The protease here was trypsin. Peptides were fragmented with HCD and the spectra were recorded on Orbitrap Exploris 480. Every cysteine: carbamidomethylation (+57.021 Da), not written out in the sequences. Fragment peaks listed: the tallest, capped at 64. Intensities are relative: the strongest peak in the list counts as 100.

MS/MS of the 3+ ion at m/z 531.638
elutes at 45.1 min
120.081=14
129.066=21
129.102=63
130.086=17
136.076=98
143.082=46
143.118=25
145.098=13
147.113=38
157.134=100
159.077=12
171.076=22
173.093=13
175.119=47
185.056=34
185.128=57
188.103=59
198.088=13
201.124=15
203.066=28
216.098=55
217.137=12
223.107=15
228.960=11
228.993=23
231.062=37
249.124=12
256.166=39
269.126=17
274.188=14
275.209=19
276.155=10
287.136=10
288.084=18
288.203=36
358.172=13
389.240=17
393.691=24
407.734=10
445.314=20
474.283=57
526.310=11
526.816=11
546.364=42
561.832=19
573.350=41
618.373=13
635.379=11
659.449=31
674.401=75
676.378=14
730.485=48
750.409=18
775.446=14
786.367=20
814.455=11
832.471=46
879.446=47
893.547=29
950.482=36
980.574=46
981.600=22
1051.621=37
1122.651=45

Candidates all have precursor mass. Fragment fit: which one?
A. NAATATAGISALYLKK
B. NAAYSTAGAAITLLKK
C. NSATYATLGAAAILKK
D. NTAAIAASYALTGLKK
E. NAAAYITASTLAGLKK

Candidate D.

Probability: 99%
Annotated peaks:
ion	m/z
y1-H2O	129.102
y1-NH3	130.086
Imm-Y	136.076
y1	147.113
a2	188.103
b2-H2O	198.088
b2	216.098
internal AAI	256.166
b3-H2O	269.126
y2	275.209
b3	287.136
b4	358.172
y4	445.314
y10^2	526.310
y10^2 isotope	526.816
y5	546.364
y11^2	561.832
y12^2	618.373
y6	659.449
y7	730.485
y8	893.547
y9	980.574
y10	1051.621
y11	1122.651
Likely also present: DDGTTVWIR [z=2] - y1 175.119, b2 231.062, b3 288.084, y2 288.203, y3 474.283, y4 573.350, y5 674.401, y6 775.446, y7 832.471